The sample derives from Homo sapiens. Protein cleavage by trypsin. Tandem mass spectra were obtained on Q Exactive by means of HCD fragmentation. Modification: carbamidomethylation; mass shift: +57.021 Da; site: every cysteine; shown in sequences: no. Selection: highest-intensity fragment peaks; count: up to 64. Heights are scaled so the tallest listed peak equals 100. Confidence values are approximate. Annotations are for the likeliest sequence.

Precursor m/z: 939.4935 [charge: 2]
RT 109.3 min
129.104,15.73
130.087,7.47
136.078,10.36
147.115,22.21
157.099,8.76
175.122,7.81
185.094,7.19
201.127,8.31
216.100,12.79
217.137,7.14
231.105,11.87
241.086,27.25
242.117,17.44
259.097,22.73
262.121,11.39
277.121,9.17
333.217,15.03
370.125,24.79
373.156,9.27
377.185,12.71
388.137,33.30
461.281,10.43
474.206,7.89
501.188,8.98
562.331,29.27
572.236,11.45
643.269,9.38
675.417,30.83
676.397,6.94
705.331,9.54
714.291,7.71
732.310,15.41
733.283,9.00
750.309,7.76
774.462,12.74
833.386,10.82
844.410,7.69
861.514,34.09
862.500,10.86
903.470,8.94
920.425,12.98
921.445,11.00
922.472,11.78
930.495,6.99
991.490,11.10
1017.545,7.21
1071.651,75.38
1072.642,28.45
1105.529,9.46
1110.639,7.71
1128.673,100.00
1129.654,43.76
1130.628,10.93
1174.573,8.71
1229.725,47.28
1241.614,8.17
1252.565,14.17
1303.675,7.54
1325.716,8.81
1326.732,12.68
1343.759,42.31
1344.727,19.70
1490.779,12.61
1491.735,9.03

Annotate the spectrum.
129.104 is y1-H2O; 130.087 is y1-NH3; 147.115 is y1; 201.127 is internal LS; 216.100 is internal NT; 241.086 is b2-H2O; 259.097 is b2; 262.121 is internal FN; 277.121 is internal EF; 333.217 is y3; 370.125 is b3-H2O; 388.137 is b3; 461.281 is y4; 562.331 is y5; 675.417 is y6; 733.283 is b6-NH3; 750.309 is b6; 774.462 is y7; 861.514 is y8; 930.495 is precursor-H2O(2+); 1071.651 is y10; 1110.639 is y11-H2O; 1128.673 is y11; 1229.725 is y12; 1325.716 is y13-H2O; 1326.732 is y13-NH3; 1343.759 is y13

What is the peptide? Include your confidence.
EEEFNTGPLSVLTQSVK
Estimated probability: 99%

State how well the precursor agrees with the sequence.
m/z calculated: 939.4782. Resulting error: +16.3 ppm.

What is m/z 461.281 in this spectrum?
m/z 461.281: y4, the last 4 residues (QSVK), charge 1+.

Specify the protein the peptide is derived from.
Small nuclear ribonucleoprotein Sm D2 (SNRPD2, P62316), residues 21 to 37.